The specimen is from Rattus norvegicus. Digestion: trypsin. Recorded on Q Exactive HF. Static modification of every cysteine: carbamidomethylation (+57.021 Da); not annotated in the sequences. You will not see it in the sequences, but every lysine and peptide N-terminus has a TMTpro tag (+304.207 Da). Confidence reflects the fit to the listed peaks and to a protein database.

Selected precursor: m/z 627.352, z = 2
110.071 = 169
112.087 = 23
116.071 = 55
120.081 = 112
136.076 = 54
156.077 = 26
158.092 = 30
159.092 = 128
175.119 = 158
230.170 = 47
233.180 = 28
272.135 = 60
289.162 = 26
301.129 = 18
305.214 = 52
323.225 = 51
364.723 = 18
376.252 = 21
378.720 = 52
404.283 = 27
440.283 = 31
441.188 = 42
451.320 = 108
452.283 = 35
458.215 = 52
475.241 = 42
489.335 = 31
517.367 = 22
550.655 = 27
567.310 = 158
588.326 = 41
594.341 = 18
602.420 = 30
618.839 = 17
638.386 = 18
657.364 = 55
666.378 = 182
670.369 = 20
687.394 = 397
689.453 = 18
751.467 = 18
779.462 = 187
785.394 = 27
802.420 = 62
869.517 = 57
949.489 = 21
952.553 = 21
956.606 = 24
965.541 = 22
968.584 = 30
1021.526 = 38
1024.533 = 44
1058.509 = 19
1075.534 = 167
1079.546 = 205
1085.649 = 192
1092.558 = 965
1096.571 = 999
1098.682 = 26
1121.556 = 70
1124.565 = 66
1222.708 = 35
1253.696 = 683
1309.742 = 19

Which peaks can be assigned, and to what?
175.119 (y1), 289.162 (y2), 475.241 (y3), 588.326 (y4), 687.394 (y5), 802.420 (y6), 452.283 (b1), 567.310 (b2), 666.378 (b3), 779.462 (b4), 965.541 (b5), 158.092 (y1-NH3), 272.135 (y2-NH3), 458.215 (y3-NH3), 670.369 (y5-NH3), 785.394 (y6-NH3), 638.386 (a3), 751.467 (a4), 618.839 (p-NH3²⁺), 1253.696 (p), 112.087 (immonium R-NH3), 120.081 (immonium F), 159.092 (immonium W), 305.214 (tag ion)

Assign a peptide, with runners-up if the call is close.
FDVIWNR (near certain, 99%)

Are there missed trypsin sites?
No, none.

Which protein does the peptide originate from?
ATP synthase mitochondrial F1 complex assembly factor 1 (Predicted), isoform CRA_a (Atpaf1, A6JZ48), residues 204 to 210.